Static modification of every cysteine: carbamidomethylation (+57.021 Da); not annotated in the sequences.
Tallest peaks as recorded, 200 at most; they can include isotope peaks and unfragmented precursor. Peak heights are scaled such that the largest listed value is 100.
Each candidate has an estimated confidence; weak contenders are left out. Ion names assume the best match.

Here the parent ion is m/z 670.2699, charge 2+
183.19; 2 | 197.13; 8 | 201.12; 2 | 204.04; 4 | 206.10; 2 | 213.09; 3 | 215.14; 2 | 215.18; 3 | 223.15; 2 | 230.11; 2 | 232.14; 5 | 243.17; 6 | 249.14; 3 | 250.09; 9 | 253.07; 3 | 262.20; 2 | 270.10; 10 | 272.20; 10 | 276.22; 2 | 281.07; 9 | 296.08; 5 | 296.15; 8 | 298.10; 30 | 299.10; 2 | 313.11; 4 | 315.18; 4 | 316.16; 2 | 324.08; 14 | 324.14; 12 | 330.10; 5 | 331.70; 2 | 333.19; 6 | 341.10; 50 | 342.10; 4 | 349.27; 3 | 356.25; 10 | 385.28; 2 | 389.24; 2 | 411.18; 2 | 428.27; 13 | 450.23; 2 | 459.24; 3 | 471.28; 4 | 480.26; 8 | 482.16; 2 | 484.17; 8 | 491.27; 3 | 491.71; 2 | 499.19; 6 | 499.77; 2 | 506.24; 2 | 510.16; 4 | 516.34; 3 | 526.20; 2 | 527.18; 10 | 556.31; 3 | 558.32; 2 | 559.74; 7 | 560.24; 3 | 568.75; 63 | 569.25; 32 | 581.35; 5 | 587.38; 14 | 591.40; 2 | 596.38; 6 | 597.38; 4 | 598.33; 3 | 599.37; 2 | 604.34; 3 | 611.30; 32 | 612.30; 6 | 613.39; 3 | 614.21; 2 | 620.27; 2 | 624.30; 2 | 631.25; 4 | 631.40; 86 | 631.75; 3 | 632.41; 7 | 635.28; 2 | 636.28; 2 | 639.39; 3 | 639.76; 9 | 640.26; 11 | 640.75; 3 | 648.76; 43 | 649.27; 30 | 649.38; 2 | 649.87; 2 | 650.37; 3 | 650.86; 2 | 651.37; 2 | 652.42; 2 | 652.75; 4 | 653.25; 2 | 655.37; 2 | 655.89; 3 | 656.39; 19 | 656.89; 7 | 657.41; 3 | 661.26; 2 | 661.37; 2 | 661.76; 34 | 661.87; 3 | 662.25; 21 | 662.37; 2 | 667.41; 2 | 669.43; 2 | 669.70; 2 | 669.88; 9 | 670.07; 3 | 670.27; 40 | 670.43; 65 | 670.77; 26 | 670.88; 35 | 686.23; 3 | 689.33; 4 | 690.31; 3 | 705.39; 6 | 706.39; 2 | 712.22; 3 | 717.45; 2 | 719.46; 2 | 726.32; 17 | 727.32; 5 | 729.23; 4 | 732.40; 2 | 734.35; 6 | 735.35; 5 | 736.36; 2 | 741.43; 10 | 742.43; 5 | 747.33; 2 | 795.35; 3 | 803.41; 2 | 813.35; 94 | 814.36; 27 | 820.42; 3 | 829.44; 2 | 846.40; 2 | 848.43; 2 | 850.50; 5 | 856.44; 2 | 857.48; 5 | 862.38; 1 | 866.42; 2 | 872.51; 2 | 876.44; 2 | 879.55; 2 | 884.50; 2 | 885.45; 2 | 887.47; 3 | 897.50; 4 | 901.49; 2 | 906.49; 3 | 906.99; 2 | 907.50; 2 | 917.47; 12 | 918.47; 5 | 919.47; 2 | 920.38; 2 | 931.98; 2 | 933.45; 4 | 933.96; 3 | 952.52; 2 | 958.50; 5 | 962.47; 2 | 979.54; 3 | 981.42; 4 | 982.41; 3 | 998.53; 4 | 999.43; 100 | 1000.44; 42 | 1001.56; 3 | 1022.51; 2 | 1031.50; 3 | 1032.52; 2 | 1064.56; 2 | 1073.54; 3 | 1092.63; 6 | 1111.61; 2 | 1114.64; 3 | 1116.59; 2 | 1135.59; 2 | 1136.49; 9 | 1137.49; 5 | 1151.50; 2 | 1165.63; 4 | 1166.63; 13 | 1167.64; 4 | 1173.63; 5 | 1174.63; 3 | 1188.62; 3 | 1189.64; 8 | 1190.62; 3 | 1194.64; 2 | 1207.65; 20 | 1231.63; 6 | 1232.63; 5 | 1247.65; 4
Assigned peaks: y2 +GR (232.14); y3 +T (333.19); y4 +F (480.26); y5 +M (611.30); y6 +D (726.32); y7 +S (813.35); y8 +W (999.43); y9 +H (1136.49); y9^2 (568.75); b1 +(carb)-C (204.04); b2 +H (341.10); b3 +W (527.18); b4 +S (614.21); b5 +D (729.23); y3-NH3 (316.16); y7-H2O (795.35); y8-H2O (981.42); y8-NH3 (982.41); y8-NH3^2 (491.71); y9-H2O^2 (559.74); a2 (313.11); a3 (499.19); precursor-H2O^2 (661.26); precursor-NH3^2 (661.76); precursor^2 (670.27); internal-HW-CO (296.15); internal-HW (324.14); internal-HWS (411.18); internal-HWSD (526.20); b2+i (342.10); y9-H2O^2+i (560.24); y9^2+i (569.25); y5+i (612.30); precursor-NH3^2+i (662.25); precursor^2+i (670.77); y6+i (727.32); y7+i (814.36); y8+i (1000.44); y9+i (1137.49)
Sequence: (carb)-CHWSDMFTGR 99%
Mods: carbamylation on the N-terminus
Bonds covered: 8 of 9
Source protein: Ran GTPase-activating protein 1 (RANGAP1, P46060)
Residues: 82-91

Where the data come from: Biological source: Homo sapiens. Sample details: strain: BT-474; material: cultured breast cancer cells; extract: full proteome, hydrophilic strong anion exchange fractionation; fraction: 14. The digesting enzyme was trypsin. These are HCD spectra.